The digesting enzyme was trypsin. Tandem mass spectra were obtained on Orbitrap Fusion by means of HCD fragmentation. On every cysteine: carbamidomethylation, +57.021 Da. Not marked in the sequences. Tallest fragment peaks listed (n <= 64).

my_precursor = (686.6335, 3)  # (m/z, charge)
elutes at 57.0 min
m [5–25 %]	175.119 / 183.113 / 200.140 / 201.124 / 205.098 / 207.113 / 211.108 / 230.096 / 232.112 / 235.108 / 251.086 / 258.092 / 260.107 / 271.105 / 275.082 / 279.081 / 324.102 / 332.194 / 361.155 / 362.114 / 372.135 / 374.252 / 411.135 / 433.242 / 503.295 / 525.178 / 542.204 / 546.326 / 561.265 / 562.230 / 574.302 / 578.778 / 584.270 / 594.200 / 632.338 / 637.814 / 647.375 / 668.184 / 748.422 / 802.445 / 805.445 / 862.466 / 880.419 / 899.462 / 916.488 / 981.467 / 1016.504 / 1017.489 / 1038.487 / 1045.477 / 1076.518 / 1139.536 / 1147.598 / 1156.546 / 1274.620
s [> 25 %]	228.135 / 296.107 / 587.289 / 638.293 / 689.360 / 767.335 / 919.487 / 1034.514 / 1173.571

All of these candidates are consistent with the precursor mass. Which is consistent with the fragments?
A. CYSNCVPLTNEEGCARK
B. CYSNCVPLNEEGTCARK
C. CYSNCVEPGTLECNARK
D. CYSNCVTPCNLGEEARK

Answer: D
Matched b and y ions stand at 6 for A, 6 for B, 6 for C and 14 for D.

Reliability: 0.99
Labelled peaks: a2 296.107; b2 324.102; int. CVT 361.155; int. SNC 362.114; int. PCN 372.135; y3 374.252; b3 411.135; y4 503.295; b4 525.178; y10-NH3^2 578.778; y10^2 587.289; y5 632.338; y11^2 637.814; b5-NH3 668.184; y6 689.360; y7 802.445; y8-NH3 899.462; y8 916.488; y9 1076.518; y10-NH3 1156.546; y10 1173.571; y11 1274.620